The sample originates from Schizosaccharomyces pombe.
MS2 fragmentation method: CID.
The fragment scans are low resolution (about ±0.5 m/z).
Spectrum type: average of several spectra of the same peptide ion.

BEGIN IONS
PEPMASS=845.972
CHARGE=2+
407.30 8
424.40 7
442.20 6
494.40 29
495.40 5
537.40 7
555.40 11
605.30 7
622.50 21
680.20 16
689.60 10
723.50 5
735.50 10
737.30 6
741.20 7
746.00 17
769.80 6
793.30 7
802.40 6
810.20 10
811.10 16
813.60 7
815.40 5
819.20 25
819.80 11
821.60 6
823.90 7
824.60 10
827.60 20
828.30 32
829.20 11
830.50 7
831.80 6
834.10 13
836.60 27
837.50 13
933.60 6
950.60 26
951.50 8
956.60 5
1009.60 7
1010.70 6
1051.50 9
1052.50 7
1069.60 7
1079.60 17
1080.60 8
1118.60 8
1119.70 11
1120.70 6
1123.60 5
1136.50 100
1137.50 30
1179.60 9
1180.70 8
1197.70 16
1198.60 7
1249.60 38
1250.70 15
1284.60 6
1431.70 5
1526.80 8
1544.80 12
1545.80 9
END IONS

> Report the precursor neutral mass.
Taking the proton mass 1.00728 off the m/z and then multiplying by 2 gives 1689.929 Da.

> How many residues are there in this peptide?
Length: 15 residues.

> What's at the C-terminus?
Lysine, K.

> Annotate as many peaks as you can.
y3 = 407.30; y4 = 494.40; y5 = 622.50; y6 = 735.50; y7 = 836.60; y8 = 950.60; y9 = 1079.60; y10 = 1136.50; y11 = 1249.60; y12++ = 689.60; y13++ = 746.00; b4 = 442.20; b5 = 555.40; b9 = 956.60; b10 = 1069.60; b11 = 1197.70; b12 = 1284.60; b13 = 1431.70; b14 = 1544.80; y5-NH3 = 605.30; y8-NH3 = 933.60; y10-H2O = 1118.60; y10-NH3 = 1119.70; b4-H2O = 424.40; b5-H2O = 537.40; b7-H2O = 723.50; b10-H2O = 1051.50; b11-H2O = 1179.60; b14-H2O = 1526.80; a8 = 827.60; y4 iso1 = 495.40; y8 iso1 = 951.50; y9 iso1 = 1080.60; y10-NH3 iso1 = 1120.70; y10 iso1 = 1137.50; b11 iso1 = 1198.60; y11 iso1 = 1250.70; b14 iso1 = 1545.80

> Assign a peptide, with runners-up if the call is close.
#1 LSLQLGENTLQSFIK - 99%

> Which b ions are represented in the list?
b4, b5, b9, b10, b11, b12, b13 and b14.

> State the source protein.
Glycerophosphocholine phosphodiesterase gde1 (gde1, Q9C104), residues 822 to 836.

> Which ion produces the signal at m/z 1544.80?
What appears at m/z 1544.80 is b14, namely the first 14 residues (LSLQLGENTLQSFI), charge 1+.

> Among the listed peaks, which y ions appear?
y3, y4, y5, y6, y7, y8, y9, y10, y11, y12 and y13.